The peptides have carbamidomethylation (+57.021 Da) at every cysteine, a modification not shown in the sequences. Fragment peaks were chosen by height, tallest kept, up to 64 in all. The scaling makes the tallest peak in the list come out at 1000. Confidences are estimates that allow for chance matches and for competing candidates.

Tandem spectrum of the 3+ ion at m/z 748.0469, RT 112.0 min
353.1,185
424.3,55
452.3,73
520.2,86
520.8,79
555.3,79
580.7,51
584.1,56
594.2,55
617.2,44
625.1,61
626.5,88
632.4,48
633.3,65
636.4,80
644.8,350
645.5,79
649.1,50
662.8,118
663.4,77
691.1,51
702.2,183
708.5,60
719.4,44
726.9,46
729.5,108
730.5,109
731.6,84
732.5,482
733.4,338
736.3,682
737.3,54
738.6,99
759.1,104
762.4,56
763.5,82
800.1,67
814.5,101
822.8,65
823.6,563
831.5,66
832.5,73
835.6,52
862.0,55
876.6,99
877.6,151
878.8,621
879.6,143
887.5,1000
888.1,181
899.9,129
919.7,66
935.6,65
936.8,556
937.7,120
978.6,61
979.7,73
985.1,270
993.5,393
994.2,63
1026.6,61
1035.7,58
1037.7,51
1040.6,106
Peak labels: y5 = 555.3, y6 = 626.5, y7 = 763.5, y8 = 877.6, y9 = 1040.6, y9^2 = 520.8, y11^2 = 644.8, y12^2 = 702.2, y13^2 = 759.1, y14^2 = 823.6, y15^2 = 887.5, y16^2 = 936.8, y17^2 = 993.5, y17^3 = 662.8, y14-18^2 = 814.5, b3-17 = 353.1, b4-17 = 452.3, b6-18 = 708.5, b15-18^2 = 899.9
Matches:
1. QQLVQELDTFYNHAEAVTK(+8): firm, 99%
Modified residues: a heavy SILAC label on K19; Elemental formula: C93[13C]6H152N24[15N]2O33; Monoisotopic mass: 2241.1157 Da; Precursor error: +1.4 ppm; Matched intensity: 46%; Bond coverage: 12 of 18; Protein match: YhaN AAA domain-containing protein (NWMN_1735, A0A0H3K8Z9); Position in protein: 629-647; Precursor neutral mass: 2241.119 Da

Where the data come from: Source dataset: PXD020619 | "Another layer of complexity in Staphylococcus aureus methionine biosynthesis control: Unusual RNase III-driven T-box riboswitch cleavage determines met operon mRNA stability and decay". The sample originates from Staphylococcus aureus subsp. aureus str. Newman. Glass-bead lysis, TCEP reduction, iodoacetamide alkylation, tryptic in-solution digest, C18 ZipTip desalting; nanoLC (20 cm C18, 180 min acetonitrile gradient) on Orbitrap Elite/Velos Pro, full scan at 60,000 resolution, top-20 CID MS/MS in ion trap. Proteolysis was carried out with trypsin. The peptide ions were fragmented by CID. Low-resolution MS/MS; allow 0.5 m/z on fragment masses.